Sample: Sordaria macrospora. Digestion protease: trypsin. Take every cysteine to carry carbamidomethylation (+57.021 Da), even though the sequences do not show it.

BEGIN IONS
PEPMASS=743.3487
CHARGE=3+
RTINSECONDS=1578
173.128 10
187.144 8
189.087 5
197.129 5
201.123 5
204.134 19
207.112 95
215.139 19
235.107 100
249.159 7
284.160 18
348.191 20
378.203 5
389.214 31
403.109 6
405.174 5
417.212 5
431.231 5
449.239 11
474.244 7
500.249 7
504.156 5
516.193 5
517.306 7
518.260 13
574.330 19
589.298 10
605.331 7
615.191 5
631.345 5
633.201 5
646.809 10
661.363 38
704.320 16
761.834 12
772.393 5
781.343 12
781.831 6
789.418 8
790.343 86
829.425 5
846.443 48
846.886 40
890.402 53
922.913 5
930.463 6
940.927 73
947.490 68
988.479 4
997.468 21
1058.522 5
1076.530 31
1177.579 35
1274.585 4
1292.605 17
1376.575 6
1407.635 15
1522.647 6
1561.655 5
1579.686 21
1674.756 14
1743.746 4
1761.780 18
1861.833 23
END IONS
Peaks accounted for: 173.128 internal-SL-CO, 187.144 internal-IT-CO, 189.087 internal-TS, 197.129 internal-IT-H2O, 201.123 internal-SL, 204.134 y2+, 207.112 a2+, 215.139 internal-IT, 235.107 b2+, 348.191 b3+, 378.203 internal-YIT, 389.214 y4+, 403.109 internal-GDDD, 431.231 b4-H2O+, 449.239 b4+, 474.244 y10++, 517.306 y5+, 518.260 b5-H2O+, 574.330 y6+, 589.298 y12++, 631.345 b6-H2O+, 646.809 y13++, 661.363 y7+, 704.320 y14++, 761.834 y15++, 772.393 y8-NH3+, 781.343 y16-H2O++, 781.831 y16-NH3++, 789.418 y8+, 790.343 y16++, 846.443 y9+, 846.886 y17++, 890.402 y18++, 930.463 y10-NH3+, 940.927 y19++, 947.490 y10+, 997.468 y20++, 1058.522 y11-H2O+, 1076.530 y11+, 1177.579 y12+, 1274.585 y13-H2O+, 1292.605 y13+, 1407.635 y14+, 1522.647 y15+, 1579.686 y16+, 1674.756 y17-H2O+, 1761.780 y18-H2O+
Proposed sequence: AYITSLGDDDTETGQSGKGQGK
Confidence in the match: firm
Monoisotopic mass: 2227.0240 Da | Intensity explained: 90% | Cleavages seen: 18 of 21 | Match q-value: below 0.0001 | Protein: RRM domain-containing protein (SMACR_05729, A0A8S8ZG48) | Location: 70-91 | Protein's organism: Sordaria macrospora | Precursor neutral mass: 2227.024 Da